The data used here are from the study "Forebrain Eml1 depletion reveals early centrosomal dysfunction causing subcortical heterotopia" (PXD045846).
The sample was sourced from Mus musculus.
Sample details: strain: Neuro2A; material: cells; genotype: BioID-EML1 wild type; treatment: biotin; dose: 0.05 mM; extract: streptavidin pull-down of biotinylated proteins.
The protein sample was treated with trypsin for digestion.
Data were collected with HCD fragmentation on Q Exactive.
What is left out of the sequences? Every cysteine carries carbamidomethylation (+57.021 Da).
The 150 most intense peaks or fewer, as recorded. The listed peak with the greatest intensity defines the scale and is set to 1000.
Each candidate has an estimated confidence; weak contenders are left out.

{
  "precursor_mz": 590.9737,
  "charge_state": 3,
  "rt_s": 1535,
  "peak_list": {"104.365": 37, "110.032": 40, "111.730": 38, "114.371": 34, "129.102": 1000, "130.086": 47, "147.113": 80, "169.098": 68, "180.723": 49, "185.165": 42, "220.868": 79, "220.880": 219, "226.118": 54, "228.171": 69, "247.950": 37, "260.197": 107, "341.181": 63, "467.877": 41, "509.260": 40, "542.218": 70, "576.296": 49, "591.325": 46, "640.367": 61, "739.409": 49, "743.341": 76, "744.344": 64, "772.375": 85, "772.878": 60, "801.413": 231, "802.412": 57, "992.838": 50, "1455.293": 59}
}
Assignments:
- y1 +K, 147.113
- y2 +I, 260.197
- y5 +NSD, 576.296
- y7 +PQ, 801.413
- y13^2, 772.375
- b2 +VK, 228.171
- y1-H2O, 129.102
- y1-NH3, 130.086
- int(KPD), 341.181
- int(PQNSD), 542.218
- int(PDKCEL), 743.341
- int(PDKCEL) iso1, 744.344
- y13^2 iso1, 772.878
- y7 iso1, 802.412
Top hit: VKPDKCELPQNSDIK
Estimated confidence: highly likely
PTMs: only the fixed ones
Formula: C75H127N21O26S
Calculated mass: 1769.8982 Da
Explained intensity: 66%
Species: Mus musculus
Observed mass: 1769.899 Da
Residues whose order the peaks leave open: V1-K2, P3-L8, P9-Q10, N11-D13